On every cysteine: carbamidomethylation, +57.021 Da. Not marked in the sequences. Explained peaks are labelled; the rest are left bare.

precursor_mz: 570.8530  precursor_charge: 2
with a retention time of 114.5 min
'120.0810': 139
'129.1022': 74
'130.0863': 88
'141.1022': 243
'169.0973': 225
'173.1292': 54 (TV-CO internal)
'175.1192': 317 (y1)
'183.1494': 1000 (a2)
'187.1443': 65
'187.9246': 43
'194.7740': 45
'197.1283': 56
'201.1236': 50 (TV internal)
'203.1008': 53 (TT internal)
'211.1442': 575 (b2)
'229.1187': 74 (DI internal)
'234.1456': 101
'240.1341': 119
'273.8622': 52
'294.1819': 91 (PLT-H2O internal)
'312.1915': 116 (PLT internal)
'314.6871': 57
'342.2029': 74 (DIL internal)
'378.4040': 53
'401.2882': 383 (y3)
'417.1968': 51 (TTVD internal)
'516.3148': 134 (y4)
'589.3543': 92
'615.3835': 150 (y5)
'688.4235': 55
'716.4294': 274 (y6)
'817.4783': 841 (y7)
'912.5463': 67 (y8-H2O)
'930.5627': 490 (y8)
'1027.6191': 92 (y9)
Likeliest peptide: LPLTTVDILR (confidence 0.99)
Mods: none; Elemental formula: C52H93N13O15; Calculated monoisotopic mass: 1139.6914 Da; Precursor mass error: +0.0 ppm; Matched intensity: 76%; Protein's organism: Proteus mirabilis; Residues the ladder does not order: none

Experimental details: Organisms in this study: Candida albicans and Proteus mirabilis HI4320. The sample: strain: HI4320; medium: KBM cell culture medium; treatment: none (unconditioned medium); time: 5 h. Proteolytic enzyme: trypsin. Which instrument? Q Exactive HF.